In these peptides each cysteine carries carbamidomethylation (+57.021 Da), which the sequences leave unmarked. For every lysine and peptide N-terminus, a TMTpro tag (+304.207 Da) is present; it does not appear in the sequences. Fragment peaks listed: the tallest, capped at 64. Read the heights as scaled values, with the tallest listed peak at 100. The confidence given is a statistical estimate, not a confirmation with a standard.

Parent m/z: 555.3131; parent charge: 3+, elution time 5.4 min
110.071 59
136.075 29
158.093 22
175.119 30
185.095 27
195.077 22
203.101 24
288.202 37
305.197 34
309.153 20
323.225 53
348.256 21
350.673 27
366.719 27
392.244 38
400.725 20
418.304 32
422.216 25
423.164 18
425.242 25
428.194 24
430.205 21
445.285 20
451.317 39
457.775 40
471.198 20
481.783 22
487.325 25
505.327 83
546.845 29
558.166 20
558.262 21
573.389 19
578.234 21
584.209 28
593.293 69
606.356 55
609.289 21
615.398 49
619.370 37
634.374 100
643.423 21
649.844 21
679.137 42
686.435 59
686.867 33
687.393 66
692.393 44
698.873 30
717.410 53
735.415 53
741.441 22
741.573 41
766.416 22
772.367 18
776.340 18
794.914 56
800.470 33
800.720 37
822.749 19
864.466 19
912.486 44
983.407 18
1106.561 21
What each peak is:
175.12 → y1 +R
288.20 → y2 +L
445.29 → y3 +R(cit)
615.40 → y5 +GL
686.44 → y6 +A
800.47 → y7 +N
392.24 → b1 +S
505.33 → b2 +L
634.37 → b3 +E
735.42 → b4 +T
864.47 → b5 +E
1106.56 → b8 +NAG
158.09 → y1-NH3
912.49 → y8-NH3
487.33 → b2-H2O
717.41 → b4-H2O
ID: SLETENAGLR(cit)LR, 0.90
Chemical formula: C64[13C]7H123N19[15N]2O24
Protein match: Prelamin-A/C (LMNA, P02545)
Residues: 51-62
Species: Homo sapiens
Observed mass: 1662.917 Da

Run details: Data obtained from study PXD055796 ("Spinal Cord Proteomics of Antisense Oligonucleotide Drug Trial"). Taxon: Homo sapiens. Recorded for this sample: run type: fraction series; material: spinal cord tissue; extract: high-pH reversed-phase peptide fraction; fraction: 62. The digestion used trypsin. Instrument and fragmentation method: Orbitrap Astral, HCD.